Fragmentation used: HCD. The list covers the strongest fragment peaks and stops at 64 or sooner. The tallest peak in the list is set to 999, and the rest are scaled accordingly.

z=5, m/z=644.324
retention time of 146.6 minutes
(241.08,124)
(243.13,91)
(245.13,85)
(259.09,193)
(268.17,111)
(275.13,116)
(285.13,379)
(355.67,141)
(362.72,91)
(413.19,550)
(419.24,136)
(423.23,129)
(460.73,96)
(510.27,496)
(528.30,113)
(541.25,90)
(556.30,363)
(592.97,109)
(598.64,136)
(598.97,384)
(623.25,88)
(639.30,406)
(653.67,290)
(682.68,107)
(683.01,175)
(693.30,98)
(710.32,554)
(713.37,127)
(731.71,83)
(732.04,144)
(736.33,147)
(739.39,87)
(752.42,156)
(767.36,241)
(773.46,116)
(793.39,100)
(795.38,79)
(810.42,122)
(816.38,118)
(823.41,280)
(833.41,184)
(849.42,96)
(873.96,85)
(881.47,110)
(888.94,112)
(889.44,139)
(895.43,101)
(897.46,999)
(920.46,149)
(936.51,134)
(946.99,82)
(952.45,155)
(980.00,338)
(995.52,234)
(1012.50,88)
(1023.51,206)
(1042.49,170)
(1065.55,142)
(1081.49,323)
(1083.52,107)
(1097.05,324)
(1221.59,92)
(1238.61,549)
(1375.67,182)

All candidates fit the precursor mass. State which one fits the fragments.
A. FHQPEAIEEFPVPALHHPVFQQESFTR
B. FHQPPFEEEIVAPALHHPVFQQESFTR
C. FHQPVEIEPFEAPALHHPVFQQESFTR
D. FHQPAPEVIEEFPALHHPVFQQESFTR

The answer is A, FHQPEAIEEFPVPALHHPVFQQESFTR. Matches among the b and y ions: 20 for A, 12 for B, 12 for C and 12 for D.

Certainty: almost certain
Peak identities: y3 at 423.23; y4 at 510.27; y5 at 639.30; y6 at 767.36; y7 at 895.43; y8 at 1042.49; y10 at 1238.61; y11 at 1375.67; y15 2+ at 897.46; y15 3+ at 598.64; y16 2+ at 946.99; y17 2+ at 995.52; b2 at 285.13; b3 at 413.19; b6 at 710.32; b6 2+ at 355.67; b7 at 823.41; b8 at 952.45; b9 at 1081.49; b9 2+ at 541.25; y10-NH3 at 1221.59; y15-NH3 2+ at 888.94; b6-NH3 at 693.30; int EE-H2O at 241.08; int IE at 243.13; int FP at 245.13; int EE at 259.09; int VPA at 268.17; int HH at 275.13; int PALH at 419.24; int PALHH at 556.30; y15-NH3 2+ 13C at 889.44